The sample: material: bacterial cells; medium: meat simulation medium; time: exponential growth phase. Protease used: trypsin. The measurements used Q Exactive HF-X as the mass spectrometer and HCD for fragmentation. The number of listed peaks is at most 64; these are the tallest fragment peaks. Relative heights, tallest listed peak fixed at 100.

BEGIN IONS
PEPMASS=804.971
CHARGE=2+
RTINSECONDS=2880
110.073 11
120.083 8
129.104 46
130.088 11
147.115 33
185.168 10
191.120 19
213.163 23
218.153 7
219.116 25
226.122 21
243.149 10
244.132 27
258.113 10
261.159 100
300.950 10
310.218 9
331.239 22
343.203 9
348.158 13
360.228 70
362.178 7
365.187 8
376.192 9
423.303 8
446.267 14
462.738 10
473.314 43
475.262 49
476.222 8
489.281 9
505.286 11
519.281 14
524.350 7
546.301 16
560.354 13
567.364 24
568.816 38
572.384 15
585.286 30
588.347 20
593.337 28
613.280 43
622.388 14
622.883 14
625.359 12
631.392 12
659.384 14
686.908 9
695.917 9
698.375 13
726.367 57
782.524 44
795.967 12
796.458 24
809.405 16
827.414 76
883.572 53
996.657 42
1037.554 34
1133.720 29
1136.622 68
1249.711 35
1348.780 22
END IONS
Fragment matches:
m/z 147.115: y1 +K
m/z 261.159: y2 +N
m/z 360.228: y3 +V
m/z 473.314: y4 +I
m/z 572.384: y5 +V
m/z 782.524: y7 +PI
m/z 883.572: y8 +T
m/z 996.657: y9 +L
m/z 1133.720: y10 +H
m/z 567.364: y10++
m/z 631.392: y11++ +Q
m/z 695.917: y12++ +E
m/z 219.116: b2 +AF
m/z 348.158: b3 +E
m/z 476.222: b4 +Q
m/z 613.280: b5 +H
m/z 726.367: b6 +L
m/z 827.414: b7 +T
m/z 462.738: b8++ +P
m/z 1037.554: b9 +I
m/z 519.281: b9++
m/z 1136.622: b10 +V
m/z 568.816: b10++
m/z 1249.711: b11 +I
m/z 625.359: b11++
m/z 1348.780: b12 +V
m/z 129.104: y1-H2O
m/z 130.088: y1-NH3
m/z 243.149: y2-H2O
m/z 244.132: y2-NH3
m/z 343.203: y3-NH3
m/z 622.388: y11-H2O++
m/z 622.883: y11-NH3++
m/z 686.908: y12-H2O++
m/z 809.405: b7-H2O
m/z 191.120: a2
m/z 585.286: a5
m/z 698.375: a6
m/z 795.967: p-H2O++
m/z 796.458: p-NH3++
m/z 185.168: IV-CO internal
m/z 213.163: IV internal
m/z 258.113: EQ internal
m/z 310.218: PIV internal
m/z 423.303: PIVI internal
m/z 110.073: immonium H
m/z 120.083: immonium F
Likeliest peptide: AFEQHLTPIVIVNK
Probability correct: 0.99
Close rivals: nothing close
Modifications: none
Formula: C75H121N19O20
Share of listed intensity explained: 83%
Bond coverage: 12 of 13
Observed mass: 1607.927 Da